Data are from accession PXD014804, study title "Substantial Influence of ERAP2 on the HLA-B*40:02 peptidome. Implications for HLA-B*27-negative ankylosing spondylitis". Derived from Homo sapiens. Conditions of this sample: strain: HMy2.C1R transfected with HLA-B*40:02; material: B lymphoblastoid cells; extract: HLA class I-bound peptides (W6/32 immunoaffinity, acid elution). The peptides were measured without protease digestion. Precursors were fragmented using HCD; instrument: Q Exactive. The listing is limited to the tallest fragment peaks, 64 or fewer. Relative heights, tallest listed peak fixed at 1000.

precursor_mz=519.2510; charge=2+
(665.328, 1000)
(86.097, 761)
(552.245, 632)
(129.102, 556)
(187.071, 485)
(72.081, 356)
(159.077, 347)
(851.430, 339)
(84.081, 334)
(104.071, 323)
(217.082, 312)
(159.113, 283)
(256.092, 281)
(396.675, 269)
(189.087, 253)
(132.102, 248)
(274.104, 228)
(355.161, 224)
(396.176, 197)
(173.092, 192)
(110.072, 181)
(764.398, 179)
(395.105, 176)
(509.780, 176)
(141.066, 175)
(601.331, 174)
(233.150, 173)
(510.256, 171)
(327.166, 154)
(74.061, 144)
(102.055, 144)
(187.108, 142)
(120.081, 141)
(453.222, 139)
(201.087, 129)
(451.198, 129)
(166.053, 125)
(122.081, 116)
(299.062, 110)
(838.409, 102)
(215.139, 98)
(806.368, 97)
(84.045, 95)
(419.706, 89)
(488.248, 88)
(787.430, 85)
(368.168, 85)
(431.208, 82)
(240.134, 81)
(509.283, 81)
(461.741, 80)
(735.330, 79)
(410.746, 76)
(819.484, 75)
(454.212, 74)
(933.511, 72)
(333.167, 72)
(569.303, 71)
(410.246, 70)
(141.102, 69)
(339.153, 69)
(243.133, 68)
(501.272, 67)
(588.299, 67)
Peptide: GESVITREM[+15.9949]
Certainty: 0.99
Next best: none
Chemical formula: C41H72N12O17S
Calculated mass: 1036.4859 Da
Mass error: +1.5 ppm
Bond coverage: 6 of 8
Taxon: Homo sapiens
Observed mass: 1036.487 Da
Order taken from the database: G1-E2, R7-E8
Ions assigned: 166.053 is y1 | 451.198 is y3 | 552.245 is y4 | 665.328 is y5 | 333.167 is y5(2+) | 764.398 is y6 | 851.430 is y7 | 187.071 is b2 | 274.104 is b3 | 488.248 is y4-64 | 601.331 is y5-64 | 787.430 is y7-64 | 256.092 is b3-18 | 355.161 is b4-18 | 159.077 is a2 | 159.113 is internal-SV-28 | 187.108 is internal-SV | 189.087 is internal-ES-28 | 215.139 is internal-IT | 217.082 is internal-ES | 72.081 is immonium V | 74.061 is immonium T | 84.045 is immonium E-18 | 86.097 is immonium L/I | 102.055 is immonium E